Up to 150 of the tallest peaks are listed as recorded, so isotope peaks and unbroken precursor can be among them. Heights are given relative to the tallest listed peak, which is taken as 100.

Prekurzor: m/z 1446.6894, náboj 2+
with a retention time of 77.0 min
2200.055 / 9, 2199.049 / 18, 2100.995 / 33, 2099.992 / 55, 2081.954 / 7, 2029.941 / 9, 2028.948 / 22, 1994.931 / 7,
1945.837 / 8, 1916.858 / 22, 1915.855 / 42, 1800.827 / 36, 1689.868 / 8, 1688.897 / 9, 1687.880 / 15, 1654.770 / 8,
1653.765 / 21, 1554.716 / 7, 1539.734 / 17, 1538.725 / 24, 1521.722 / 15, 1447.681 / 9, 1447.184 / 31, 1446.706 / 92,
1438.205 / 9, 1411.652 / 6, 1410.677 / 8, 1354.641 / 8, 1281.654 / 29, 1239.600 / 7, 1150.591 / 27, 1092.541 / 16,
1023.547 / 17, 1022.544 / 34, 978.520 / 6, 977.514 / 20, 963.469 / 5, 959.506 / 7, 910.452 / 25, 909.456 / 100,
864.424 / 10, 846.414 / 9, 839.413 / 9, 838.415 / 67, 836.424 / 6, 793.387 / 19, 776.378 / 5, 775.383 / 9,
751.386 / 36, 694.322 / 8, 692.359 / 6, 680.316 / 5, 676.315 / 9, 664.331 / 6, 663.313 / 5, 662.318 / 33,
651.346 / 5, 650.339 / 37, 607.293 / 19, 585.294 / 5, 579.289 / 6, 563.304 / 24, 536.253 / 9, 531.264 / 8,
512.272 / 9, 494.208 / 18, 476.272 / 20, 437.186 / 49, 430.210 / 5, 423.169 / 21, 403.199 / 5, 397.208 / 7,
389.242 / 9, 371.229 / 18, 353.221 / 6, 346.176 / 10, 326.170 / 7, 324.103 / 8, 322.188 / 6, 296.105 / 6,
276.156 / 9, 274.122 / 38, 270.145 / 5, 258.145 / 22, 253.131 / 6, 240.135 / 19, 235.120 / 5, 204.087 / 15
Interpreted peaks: 240.135 (b2-H2O), 258.145 (b2), 274.122 (int LC[+57.0215]), 276.156 (y2), 296.105 (int C[+57.0215]Y-CO), 324.103 (int C[+57.0215]Y), 353.221 (b3-H2O), 371.229 (b3), 389.242 (y3), 423.169 (int C[+57.0215]YV), 437.186 (int LC[+57.0215]Y), 476.272 (y4), 494.208 (int C[+57.0215]YVA), 531.264 (b4), 536.253 (int LC[+57.0215]YV), 563.304 (y5), 650.339 (y6), 651.346 (y6 isotope), 676.315 (b5-H2O), 694.322 (b5), 751.386 (y7), 775.383 (b6-H2O), 793.387 (b6), 838.415 (y8), 839.413 (y8 isotope), 846.414 (b7-H2O), 864.424 (b7), 909.456 (y9), 910.452 (y9 isotope), 959.506 (b8-H2O), 977.514 (b8), 978.520 (b8 isotope), 1022.544 (y10), 1023.547 (y10 isotope), 1092.541 (b9), 1150.591 (y11), 1239.600 (b10), 1281.654 (y12), 1354.641 (b11), 1410.677 (y13), 1521.722 (y14-NH3), 1538.725 (y14), 1539.734 (y14 isotope), 1653.765 (y15), 1654.770 (y15 isotope), 1800.827 (y16), 1915.855 (y17), 1916.858 (y17 isotope), 2028.948 (y18), 2029.941 (y18 isotope), 2081.954 (y19-H2O), 2099.992 (y19), 2100.995 (y19 isotope), 2199.049 (y20), 2200.055 (y20 isotope)
Plausible peptides:
- EKLC[+57.0215]YVALDFDQEMQIASTSSSLEK (prob. 99%)
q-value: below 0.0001 | Species: Dreissena polymorpha | Observed mass: 2891.364 Da

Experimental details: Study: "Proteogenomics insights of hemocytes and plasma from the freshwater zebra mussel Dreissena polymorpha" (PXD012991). Source organism: Dreissena polymorpha. Cleaved with trypsin. Acquisition instrument: Q Exactive.